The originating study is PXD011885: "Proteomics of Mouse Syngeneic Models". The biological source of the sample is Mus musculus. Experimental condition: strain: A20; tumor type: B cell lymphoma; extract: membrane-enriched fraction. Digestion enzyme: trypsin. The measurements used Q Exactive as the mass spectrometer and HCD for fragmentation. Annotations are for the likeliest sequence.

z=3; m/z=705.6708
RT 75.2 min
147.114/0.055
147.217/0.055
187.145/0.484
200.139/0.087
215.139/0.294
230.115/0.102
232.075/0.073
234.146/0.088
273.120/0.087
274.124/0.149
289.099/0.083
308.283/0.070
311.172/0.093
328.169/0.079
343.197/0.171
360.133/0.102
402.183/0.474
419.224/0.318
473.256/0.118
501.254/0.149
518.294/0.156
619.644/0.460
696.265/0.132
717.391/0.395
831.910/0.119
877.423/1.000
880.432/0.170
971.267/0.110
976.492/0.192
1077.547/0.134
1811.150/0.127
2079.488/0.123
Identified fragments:
147.114	y1 +K
234.146	y2 +S
419.224	y4 +NA
518.294	y5 +V
717.391	y7 +AQ
877.423	y8 +C[Carbamidomethyl]
976.492	y9 +V
1077.547	y10 +T
215.139	b2 +TL
343.197	b3 +Q
187.145	a2
232.075	int C[Carbamidomethyl]A
273.120	int NAS
360.133	int C[Carbamidomethyl]AQ
Call: TLQYVADSC[Carbamidomethyl]TVC[Carbamidomethyl]AQVNASK
Match confidence: confident
Could also be: none
Modifications: carbamidomethylation on C9 and carbamidomethylation on C12
Formula: C87H143N25O32S2
Monoisotopic mass: 2113.9772 Da
Precursor error: +6.3 ppm
Explained intensity: 57%
Bond coverage: 10 of 18
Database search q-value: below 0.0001